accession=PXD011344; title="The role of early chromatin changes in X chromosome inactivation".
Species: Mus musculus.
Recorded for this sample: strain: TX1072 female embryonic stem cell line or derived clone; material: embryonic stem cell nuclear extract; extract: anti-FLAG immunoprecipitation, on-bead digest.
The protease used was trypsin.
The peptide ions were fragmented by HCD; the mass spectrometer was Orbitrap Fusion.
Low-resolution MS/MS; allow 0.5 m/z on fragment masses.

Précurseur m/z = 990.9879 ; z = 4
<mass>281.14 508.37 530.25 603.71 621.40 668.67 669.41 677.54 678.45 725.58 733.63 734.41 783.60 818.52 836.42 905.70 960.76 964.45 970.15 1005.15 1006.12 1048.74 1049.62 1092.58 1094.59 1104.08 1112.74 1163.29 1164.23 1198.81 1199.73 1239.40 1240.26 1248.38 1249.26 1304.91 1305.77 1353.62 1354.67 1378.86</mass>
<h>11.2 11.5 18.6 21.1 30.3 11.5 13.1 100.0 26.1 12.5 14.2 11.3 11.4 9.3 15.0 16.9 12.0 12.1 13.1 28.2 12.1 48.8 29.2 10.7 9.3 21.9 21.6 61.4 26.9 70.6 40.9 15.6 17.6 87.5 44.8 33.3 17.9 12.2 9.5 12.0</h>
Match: HQELLSQQQNFIVATQSAQSFLDQHSHNLTPEER (strong, 90%)
Formula: C170H262N52O58; Calculated monoisotopic mass: 3959.9151 Da; Precursor mass error: +1.9 ppm; Backbone bonds with an ion: 16 of 33; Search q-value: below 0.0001; Protein: MKIAA1251 protein (Macf1, Q5DTZ2); Species: Mus musculus; Neutral mass: 3959.922 Da
Matched peaks:
* 677.54 = b11++
* 1248.38 = y22++
* 1198.81 = y21++
* 1163.29 = y20++
* 1048.74 = y18++
* 1304.91 = y23++
* 621.40 = b5
* 1005.15 = y17++
* 1112.74 = y19++
* 603.71 = b10++
* 530.25 = y4
* 905.70 = y15++
* 836.42 = b7
* 1353.62 = b11
* 964.45 = b8
* 960.76 = b25+++
* 508.37 = b4
* 783.60 = b13++
* 1092.58 = b9
* 1354.67 = b11 13C